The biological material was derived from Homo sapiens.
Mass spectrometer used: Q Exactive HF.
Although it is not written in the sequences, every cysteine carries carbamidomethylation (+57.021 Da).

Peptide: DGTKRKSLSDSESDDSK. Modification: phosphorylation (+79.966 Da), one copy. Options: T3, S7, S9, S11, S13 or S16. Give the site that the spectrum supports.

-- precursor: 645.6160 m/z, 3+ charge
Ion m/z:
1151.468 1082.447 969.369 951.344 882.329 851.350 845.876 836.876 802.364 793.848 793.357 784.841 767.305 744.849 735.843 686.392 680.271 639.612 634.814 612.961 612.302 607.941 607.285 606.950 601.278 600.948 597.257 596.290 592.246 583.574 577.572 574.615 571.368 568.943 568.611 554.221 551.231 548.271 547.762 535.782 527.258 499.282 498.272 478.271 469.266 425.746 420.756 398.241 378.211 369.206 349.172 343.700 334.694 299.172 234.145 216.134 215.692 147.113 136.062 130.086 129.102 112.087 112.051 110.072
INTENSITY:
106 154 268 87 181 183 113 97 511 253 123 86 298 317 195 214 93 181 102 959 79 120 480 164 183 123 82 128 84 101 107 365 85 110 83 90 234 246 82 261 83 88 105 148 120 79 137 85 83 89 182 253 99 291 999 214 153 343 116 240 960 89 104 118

The location is S7: DGTKRKS[+79.9663]LSDSESDDSK. y9 at 969.369 and y10 at 1082.447 can be matched with the modification on S7, but not with it on S9. Judged by b6++ at 343.700 and b6 at 686.392, the fit is to S7 and not to T3. When tested against y8 at 882.329, y9 at 969.369 and y10 at 1082.447, the placement at S7 holds and the placement at S11 does not.

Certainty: fairly confident, 90%
Other contenders: DGT[+79.9663]KRKSLSDSESDDSK, doubtful, 10%
Assigned peaks, taking the likeliest candidate:
  112.087 immonium R-NH3
  129.102 y1-H2O
  130.086 y1-NH3
  147.113 y1
  216.134 y2-H2O
  234.145 y2
  334.694 b6-H2O++
  343.700 b6++
  349.172 y3
  378.211 b7-H3PO4++
  478.271 b9-H3PO4++
  527.258 b9++
  535.782 b10-H3PO4++
  551.231 y5
  612.961 parent-H3PO4+++
  639.612 parent-H2O+++
  680.271 y6
  686.392 b6
  744.849 b14-H3PO4++
  767.305 y7
  784.841 b14-H2O++
  802.364 b15-H3PO4++
  845.876 b16-H3PO4++
  851.350 b15++
  882.329 y8
  951.344 y9-H2O
  969.369 y9
  1082.447 y10